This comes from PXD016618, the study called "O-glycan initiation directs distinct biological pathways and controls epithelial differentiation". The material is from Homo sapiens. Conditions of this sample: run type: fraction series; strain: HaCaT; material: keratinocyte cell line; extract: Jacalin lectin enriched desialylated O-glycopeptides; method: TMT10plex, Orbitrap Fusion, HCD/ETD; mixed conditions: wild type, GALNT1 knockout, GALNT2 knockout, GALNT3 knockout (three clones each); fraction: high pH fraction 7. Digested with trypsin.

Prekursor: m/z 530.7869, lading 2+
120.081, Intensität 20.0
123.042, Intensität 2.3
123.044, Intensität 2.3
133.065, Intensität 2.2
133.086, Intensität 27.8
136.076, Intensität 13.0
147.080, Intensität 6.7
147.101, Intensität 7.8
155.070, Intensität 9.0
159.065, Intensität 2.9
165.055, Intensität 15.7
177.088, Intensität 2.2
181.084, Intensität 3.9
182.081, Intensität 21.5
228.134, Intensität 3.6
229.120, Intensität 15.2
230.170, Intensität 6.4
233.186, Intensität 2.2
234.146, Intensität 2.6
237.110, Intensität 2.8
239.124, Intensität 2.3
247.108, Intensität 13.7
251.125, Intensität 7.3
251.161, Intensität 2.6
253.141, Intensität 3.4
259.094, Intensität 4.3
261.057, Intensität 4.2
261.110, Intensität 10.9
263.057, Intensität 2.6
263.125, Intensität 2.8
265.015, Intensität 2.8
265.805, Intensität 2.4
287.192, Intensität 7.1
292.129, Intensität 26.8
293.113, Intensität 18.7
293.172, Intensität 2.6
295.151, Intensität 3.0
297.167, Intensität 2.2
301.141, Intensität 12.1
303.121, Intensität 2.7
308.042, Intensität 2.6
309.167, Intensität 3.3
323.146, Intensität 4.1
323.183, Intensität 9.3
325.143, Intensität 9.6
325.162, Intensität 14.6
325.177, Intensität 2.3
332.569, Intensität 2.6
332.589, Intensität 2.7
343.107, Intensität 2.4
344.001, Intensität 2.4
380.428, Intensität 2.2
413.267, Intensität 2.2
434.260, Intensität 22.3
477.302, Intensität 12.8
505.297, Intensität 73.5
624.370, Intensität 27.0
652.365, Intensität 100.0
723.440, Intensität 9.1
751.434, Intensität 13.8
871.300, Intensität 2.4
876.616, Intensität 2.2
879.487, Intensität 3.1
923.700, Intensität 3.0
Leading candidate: (+229.16)-GFAFVQY
Match probability: 98%
Runners-up: -
Modifications: a TMT 6/10/11-plex tag on the N-terminus
Theoretical neutral mass: 1059.5592 Da
Backbone bonds with an ion: 6 of 6
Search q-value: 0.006
Residues whose order the peaks leave open: none
Fragment assignments:
182.081 y1
287.192 b1
434.260 b2
505.297 b3
652.365 b4
751.434 b5
879.487 b6
292.129 y2-H2O
293.113 y2-NH3
477.302 a3
624.370 a4
723.440 a5
228.134 VQ internal
120.081 imm F
136.076 imm Y
230.170 cleaved tag